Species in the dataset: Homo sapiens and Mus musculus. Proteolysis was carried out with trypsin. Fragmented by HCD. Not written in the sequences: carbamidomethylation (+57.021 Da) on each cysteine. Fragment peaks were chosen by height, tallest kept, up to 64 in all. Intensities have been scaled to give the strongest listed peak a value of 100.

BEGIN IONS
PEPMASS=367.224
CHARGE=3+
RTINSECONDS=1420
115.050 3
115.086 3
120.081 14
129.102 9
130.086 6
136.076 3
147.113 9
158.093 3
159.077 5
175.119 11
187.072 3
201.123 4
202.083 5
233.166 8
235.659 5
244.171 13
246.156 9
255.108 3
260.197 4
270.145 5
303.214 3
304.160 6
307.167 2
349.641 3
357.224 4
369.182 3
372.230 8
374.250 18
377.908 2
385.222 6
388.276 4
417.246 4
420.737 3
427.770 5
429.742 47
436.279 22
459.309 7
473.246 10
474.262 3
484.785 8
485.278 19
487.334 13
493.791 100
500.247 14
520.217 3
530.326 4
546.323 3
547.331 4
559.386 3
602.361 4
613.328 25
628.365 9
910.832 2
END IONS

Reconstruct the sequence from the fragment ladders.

Precursor at m/z 367.224 and 3+, hence neutral mass 1098.650 Da.

Here is the y series, read from the C-terminus and starting from water plus a proton (19.018):
y1 147.113: +128.095 = K
y2 303.214: +156.101 = R
y3 374.250: +71.036 = A
y4 487.334: +113.084 = L/I
y5 602.361: +115.027 = D
Spacing between the final y ion and MH+: 497.30 = a gap (residues unknown)

b ladder, read from the N-terminal end, beginning with a proton (1.007):
b? 385.222: +384.215 = a gap (residues unknown)
b? 613.328: +228.106 = perhaps D + L/I, or E + V, or M + P (order unknown)

From b 385.222, y 602.361 and the neutral mass: 113.08 = L/I

Putting the steps together: [384.215]LDLARK. This is not a full sequence. Each L may be isoleucine.

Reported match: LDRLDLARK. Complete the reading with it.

LDR accounts for the 384.215 gap (calc. 384.212).
Calculated mass 1098.651 Da; observed 1098.650 Da.

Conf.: 99%
Identified fragments: 129.102 y(1)-H2O, 130.086 y(1)-NH3, 147.113 y(1), 201.123 a(2), 235.659 y(4)-NH3++, 244.171 y(4)++, 303.214 y(2), 307.167 b(5)++, 357.224 a(3), 374.250 y(3), 385.222 b(3), 436.279 y(7)++, 484.785 y(8)-H2O++, 485.278 y(8)-NH3++, 487.334 y(4), 493.791 y(8)++, 500.247 int(DRLD), 602.361 y(5), 613.328 b(5)